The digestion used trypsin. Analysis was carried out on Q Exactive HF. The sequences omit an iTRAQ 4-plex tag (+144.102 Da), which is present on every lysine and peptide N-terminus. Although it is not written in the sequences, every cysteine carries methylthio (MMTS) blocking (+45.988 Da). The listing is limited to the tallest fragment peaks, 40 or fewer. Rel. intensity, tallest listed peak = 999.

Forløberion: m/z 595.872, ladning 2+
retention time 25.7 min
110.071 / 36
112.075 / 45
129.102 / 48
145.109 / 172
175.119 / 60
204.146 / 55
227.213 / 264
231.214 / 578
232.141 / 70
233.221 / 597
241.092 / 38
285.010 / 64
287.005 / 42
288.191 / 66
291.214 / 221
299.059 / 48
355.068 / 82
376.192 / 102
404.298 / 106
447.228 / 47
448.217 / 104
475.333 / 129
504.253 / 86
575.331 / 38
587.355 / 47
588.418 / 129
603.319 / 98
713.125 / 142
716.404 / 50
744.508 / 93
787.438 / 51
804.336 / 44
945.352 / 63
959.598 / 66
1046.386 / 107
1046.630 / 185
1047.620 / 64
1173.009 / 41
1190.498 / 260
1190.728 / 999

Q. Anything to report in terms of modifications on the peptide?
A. The answer is no.

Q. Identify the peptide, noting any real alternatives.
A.
- SSQGVLALK (99%)

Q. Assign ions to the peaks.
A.
145.109  whole tag
204.146  a1
232.141  b1
291.214  y1
404.298  y2
447.228  b3
475.333  y3
504.253  b4
587.355  precursor-NH3++
588.418  y4
603.319  b5
716.404  b6
744.508  y6
787.438  b7
959.598  y8
1190.728  precursor

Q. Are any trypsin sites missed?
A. No, none.